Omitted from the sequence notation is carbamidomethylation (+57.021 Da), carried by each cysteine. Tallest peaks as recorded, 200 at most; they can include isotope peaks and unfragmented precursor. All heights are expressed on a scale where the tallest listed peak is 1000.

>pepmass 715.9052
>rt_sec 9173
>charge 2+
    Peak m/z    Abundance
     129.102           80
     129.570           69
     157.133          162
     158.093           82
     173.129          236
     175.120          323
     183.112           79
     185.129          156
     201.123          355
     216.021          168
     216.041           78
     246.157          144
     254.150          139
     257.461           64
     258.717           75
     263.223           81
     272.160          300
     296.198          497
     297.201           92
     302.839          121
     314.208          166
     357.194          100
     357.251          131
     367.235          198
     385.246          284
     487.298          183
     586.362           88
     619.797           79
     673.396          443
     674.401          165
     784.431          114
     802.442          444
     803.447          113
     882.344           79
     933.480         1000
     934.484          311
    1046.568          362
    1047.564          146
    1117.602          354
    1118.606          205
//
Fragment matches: 175.12 is y1 +R | 246.16 is y2 +A | 487.30 is y4 +LQ | 586.36 is y5 +V | 673.40 is y6 +S | 802.44 is y7 +E | 933.48 is y8 +M | 1046.57 is y9 +I | 1117.60 is y10 +A | 201.12 is b2 +LS | 314.21 is b3 +I | 385.25 is b4 +A | 158.09 is y1-NH3 | 357.19 is y3-NH3 | 784.43 is y7-H2O | 183.11 is b2-H2O | 296.20 is b3-H2O | 367.24 is b4-H2O | 173.13 is a2 | 357.25 is a4 | 157.13 is int IA-CO | 185.13 is int IA | 254.15 is int SIA-H2O | 272.16 is int SIA | 297.20 is b3-H2O iso1 | 674.40 is y6 iso1 | 803.45 is y7 iso1 | 934.48 is y8 iso1 | 1047.56 is y9 iso1 | 1118.61 is y10 iso1
Matches:
1. LSIAIMESVLQAR [confident]
Mods: none
Elemental formula: C62H111N17O19S
Mass error: -0.3 ppm
Intensity explained: 89%
Source protein: Bifunctional aspartokinase/homoserine dehydrogenase (thrA, B1VJ39)
Protein positions: 129-141
Protein's organism: Proteus mirabilis

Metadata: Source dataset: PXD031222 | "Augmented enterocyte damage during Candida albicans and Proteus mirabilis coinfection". Organisms in this study: Candida albicans and Proteus mirabilis HI4320. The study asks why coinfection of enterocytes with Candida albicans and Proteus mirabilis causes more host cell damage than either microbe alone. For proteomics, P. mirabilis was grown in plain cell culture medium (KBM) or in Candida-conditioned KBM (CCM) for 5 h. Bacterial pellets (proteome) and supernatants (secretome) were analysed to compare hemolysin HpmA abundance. Experimental condition: strain: HI4320; medium: KBM cell culture medium; treatment: none (unconditioned medium); time: 5 h. Proteolysis was carried out with trypsin. The measurements were made on Q Exactive HF.